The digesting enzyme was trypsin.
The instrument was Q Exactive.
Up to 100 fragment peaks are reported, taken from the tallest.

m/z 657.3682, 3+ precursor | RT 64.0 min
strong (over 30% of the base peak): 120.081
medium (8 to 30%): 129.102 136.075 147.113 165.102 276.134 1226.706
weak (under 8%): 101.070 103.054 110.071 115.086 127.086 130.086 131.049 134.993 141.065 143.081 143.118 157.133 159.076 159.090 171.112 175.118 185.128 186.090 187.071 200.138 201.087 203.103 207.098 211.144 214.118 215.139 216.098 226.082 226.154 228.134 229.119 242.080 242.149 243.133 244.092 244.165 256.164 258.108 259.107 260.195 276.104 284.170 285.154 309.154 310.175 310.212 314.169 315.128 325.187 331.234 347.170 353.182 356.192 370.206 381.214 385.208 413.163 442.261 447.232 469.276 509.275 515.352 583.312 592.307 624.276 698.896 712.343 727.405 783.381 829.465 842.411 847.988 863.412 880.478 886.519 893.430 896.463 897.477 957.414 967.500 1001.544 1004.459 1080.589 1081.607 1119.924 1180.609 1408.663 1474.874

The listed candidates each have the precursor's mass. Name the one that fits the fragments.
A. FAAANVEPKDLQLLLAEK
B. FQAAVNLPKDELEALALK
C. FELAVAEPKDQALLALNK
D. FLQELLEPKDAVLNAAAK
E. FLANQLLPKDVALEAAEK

B. In terms of matched b and y ions, the counts are 3 for A, 11 for B, 1 for C, 1 for D and 3 for E.

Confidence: 0.99
Peaks accounted for:
m/z 101.070: imm(Q)
m/z 115.086: internal AA-CO
m/z 120.081: imm(F)
m/z 129.102: y1-H2O
m/z 130.086: y1-NH3
m/z 143.081: internal AA
m/z 143.118: internal AV-CO
m/z 147.113: y1
m/z 157.133: internal AL-CO
m/z 171.112: internal AV
m/z 185.128: internal AL
m/z 200.138: internal NL-CO
m/z 201.087: internal EA
m/z 211.144: internal LP
m/z 214.118: internal VN
m/z 215.139: internal EL-CO
m/z 226.154: internal PK
m/z 228.134: internal NL
m/z 242.149: internal AAV
m/z 243.133: internal EL
m/z 256.164: internal ALA
m/z 259.107: b2-NH3
m/z 260.195: y2
m/z 276.134: b2
m/z 285.154: internal AVN
m/z 314.169: internal LEA
m/z 325.187: internal NLP
m/z 331.234: y3
m/z 347.170: b3
m/z 356.192: internal AAVN
m/z 370.206: internal QAAV
m/z 385.208: internal EALA
m/z 515.352: y5
m/z 727.405: y13++
m/z 847.988: y16++
m/z 886.519: y8
m/z 1001.544: y9
m/z 1226.706: y11